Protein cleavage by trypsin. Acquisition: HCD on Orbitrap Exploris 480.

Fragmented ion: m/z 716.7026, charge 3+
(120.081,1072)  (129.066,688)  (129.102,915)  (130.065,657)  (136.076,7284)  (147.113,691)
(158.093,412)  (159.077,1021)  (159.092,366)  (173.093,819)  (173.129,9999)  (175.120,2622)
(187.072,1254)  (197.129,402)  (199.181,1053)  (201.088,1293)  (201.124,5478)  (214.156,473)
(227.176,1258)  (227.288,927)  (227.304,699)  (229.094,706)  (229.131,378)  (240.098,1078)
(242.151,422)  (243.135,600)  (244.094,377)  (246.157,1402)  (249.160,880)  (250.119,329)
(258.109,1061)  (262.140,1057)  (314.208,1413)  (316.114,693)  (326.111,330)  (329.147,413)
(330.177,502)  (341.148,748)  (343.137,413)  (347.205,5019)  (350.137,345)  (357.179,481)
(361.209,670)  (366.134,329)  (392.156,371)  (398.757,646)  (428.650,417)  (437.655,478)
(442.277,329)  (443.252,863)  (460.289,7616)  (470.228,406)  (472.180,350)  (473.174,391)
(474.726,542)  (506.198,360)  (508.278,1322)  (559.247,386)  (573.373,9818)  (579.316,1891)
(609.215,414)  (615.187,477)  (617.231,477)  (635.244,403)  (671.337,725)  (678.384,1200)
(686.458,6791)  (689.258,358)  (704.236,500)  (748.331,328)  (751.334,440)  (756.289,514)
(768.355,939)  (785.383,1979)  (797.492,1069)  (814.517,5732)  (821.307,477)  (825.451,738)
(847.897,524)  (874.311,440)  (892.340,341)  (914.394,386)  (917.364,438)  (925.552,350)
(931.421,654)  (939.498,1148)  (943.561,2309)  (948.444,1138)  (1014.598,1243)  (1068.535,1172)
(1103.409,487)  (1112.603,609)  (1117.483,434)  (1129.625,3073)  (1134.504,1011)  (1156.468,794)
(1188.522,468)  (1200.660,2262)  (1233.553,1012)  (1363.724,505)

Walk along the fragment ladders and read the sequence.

Neutral precursor mass: 2147.086 Da, from m/z 716.7026 at charge 3+.

Starting from water plus a proton (19.018), the y series reads from the C-terminus:
y1 175.120: +156.102 = R
y2 246.157: +71.037 = A
y3 347.205: +101.048 = T
y4 460.289: +113.084 = L/I
y5 573.373: +113.084 = L/I
y6 686.458: +113.085 = L/I
y7 814.517: +128.059 = Q
y8 943.561: +129.044 = E
y9 1014.598: +71.037 = A
y10 1129.625: +115.027 = D
y11 1200.660: +71.035 = A
y12 1363.724: +163.064 = Y
Remaining mass between the last y ion and MH+: 784.37 = an unread stretch

b ladder, starting at 1.007 for a proton, read from the N-terminus:
b2 201.124: +200.117 = a gap, perhaps L/I + S, or T + V
b3 314.208: +113.084 = L/I
b4 443.252: +129.044 = E
b6 671.337: +228.085 = a gap, perhaps M + P, or N + N
b7 785.383: +114.046 = N
b8 948.444: +163.061 = Y
b 1134.504: +186.060 = a gap, perhaps W, or A + D, or E + G

Putting the steps together: {200.117}LE{228.085}NYADAEQLLLTAR. This is not a full sequence. L stands for leucine or isoleucine, which have the same mass.

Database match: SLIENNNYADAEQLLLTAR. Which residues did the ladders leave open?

SL accounts for the 200.117 gap (calc. 200.116).
NN accounts for the 228.085 gap (calc. 228.086).
Total: 2147.086 Da calculated, 2147.086 Da from the precursor.

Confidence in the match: very high, 99%
Fragment ions: 173.13 a(2), 573.37 y(5), 460.29 y(4), 136.08 imm. Y, 686.46 y(6), 814.52 y(7), 201.12 b(2), 347.21 y(3), 1129.63 y(10), 175.12 y(1), 943.56 y(8), 1200.66 y(11), 785.38 b(7), 314.21 b(3), 246.16 y(2), 201.09 internal AE, 227.18 internal LI, 187.07 internal AD, 1014.60 y(9), 948.44 b(8), 240.10 internal EQ-H2O, 797.49 y(7)-NH3, 258.11 internal EQ, 199.18 internal LI-CO, 159.08 internal AD-CO, 1134.50 b(10), 768.36 b(7)-NH3, 443.25 b(4), 173.09 internal TA, 671.34 b(6), 229.09 internal NN, 316.11 internal DAE, 931.42 b(8)-NH3, 398.76 y(7)-H2O++, 1112.60 y(10)-NH3, 243.14 internal IE, 1363.72 y(12), 330.18 y(3)-NH3, 357.18 internal IEN, 214.16 internal QL-CO, 1188.52 b(11)-NH3, 1117.48 b(10)-NH3, 242.15 internal QL, 343.14 internal NNN, 329.15 internal AEQ, 158.09 y(1)-NH3, 229.13 y(2)-NH3, 244.09 internal EN, 392.16 internal NNY, 506.20 internal NNNY, 472.18 internal ENNN, 925.55 y(8)-H2O, 350.14 internal YAD, 442.28 y(4)-H2O